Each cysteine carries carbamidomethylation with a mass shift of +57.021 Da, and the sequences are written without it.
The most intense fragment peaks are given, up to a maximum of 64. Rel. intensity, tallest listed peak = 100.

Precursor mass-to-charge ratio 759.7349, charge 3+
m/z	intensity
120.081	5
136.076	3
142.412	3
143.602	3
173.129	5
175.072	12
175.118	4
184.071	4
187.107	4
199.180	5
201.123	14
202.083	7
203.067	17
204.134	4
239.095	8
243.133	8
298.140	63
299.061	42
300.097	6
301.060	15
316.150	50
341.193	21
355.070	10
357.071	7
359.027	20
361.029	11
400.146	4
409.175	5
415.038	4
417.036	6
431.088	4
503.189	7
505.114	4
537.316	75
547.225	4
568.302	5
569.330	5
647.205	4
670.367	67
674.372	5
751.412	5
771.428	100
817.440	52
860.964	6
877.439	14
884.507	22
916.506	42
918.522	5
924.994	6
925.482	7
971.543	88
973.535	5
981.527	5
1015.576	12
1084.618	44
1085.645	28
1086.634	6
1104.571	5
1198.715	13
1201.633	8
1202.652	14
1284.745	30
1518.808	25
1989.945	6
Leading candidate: DSLLENSSFSIISLPHPVHGK - 99%
Chemical formula: C102H161N27O32; Monoisotopic mass: 2276.1801 Da; Matched intensity: 55%; Bond coverage: 12 of 20; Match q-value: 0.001; From protein: Ribonuclease H2 subunit B (LOC113492825, A0A7E5VDC9); Measured neutral mass: 2276.183 Da; Order not shown by the fragments: D1-S2, E5-F9, S10-I11, P17-V18, G20-K21
Peak identities: 120.081 -> imm. F; 173.129 -> internal SL-CO; 175.072 -> a2; 184.071 -> internal NS-H2O; 187.107 -> y2-NH3; 201.123 -> internal SL; 202.083 -> internal NS; 203.067 -> b2; 204.134 -> y2; 243.133 -> internal LE; 298.140 -> b3-H2O; 316.150 -> b3; 341.193 -> y3; 409.175 -> internal SSFS; 537.316 -> y5; 568.302 -> internal PHPVH; 674.372 -> y6; 751.412 -> y14-NH3++; 771.428 -> y7; 884.507 -> y8; 924.994 -> y17++; 971.543 -> y9; 981.527 -> y18++; 1084.618 -> y10; 1284.745 -> y12

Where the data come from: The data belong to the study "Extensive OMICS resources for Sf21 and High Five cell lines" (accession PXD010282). The study covers Spodoptera frugiperda and Trichoplusia ni. Sample details: strain: High Five; material: cells; extract: tryptic peptides, high pH reversed-phase prefractionated; method: MaxQuant Andromeda peak list, HCD FTMS. Enzyme used for proteolysis: trypsin. Processing: isotope clusters collapsed and converted to charge 1; other peaks left as measured.